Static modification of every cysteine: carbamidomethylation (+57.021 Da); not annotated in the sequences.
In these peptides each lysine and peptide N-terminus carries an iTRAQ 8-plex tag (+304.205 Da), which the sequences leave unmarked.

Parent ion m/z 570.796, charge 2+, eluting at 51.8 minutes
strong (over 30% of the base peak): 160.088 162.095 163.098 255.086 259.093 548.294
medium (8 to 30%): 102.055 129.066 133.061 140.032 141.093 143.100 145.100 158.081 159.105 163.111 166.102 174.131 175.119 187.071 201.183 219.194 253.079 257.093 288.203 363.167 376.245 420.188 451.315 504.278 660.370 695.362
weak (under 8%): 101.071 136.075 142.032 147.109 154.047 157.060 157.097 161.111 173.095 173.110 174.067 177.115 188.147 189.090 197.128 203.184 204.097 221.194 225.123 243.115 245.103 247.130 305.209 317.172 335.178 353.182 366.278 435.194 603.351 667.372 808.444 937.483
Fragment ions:
m/z 548.29: b3
m/z 133.06: y1
m/z 695.36: b4
m/z 376.25: b1
m/z 187.07: y2-NH3
m/z 102.06: imm. E
m/z 808.44: b5
m/z 204.10: y2
m/z 305.21: tag ion
m/z 937.48: b6
Top hit: AGDFLEAN
ID confidence: almost certain
Modified residues: only the fixed ones
Formula: C43[13C]7H77N12[15N]O17
Calculated mass: 1139.5766 Da
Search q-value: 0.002
Protein match: Complement C3 (C3, P01024)
Position in protein: 1172-1179
Protein's organism: Homo sapiens
Precursor neutral mass: 1139.577 Da
Specificity: one end was not made by the enzyme

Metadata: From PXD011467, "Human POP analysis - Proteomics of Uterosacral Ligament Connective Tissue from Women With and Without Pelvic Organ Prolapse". The sample originates from Homo sapiens. Protease: trypsin. The mass spectrometer used for acquisition was Q Exactive.